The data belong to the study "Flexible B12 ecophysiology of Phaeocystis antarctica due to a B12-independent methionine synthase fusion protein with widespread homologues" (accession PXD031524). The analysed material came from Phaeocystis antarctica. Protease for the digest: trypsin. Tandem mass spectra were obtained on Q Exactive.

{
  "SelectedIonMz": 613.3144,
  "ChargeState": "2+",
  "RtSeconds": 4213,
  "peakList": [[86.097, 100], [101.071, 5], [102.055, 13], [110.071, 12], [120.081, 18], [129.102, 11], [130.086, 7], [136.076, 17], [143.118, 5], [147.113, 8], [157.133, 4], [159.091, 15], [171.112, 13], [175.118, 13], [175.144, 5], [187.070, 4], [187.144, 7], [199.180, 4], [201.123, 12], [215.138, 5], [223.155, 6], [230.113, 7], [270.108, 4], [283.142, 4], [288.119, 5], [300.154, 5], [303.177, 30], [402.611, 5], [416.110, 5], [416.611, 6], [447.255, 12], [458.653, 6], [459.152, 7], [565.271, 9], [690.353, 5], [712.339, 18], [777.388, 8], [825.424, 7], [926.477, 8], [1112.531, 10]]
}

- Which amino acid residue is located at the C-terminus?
  Arginine, R.

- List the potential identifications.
  1. IGETLFFDQR (prob. 99%)

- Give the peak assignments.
  imm(L/I) 86.10
imm(Q) 101.07
imm(E) 102.06
imm(F) 120.08
a2 143.12
b2 171.11
y1 175.12
int(GE) 187.07
int(TL-CO) 187.14
int(TL) 215.14
int(GET-H2O) 270.11
int(GET) 288.12
b3 300.15
y2 303.18
y4 565.27
y5 712.34
y6 825.42
y7 926.48
y9 1112.53

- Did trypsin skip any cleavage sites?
  None.

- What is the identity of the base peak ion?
  m/z 86.097 is due to imm(L/I), that is, the immonium ion of leucine or isoleucine.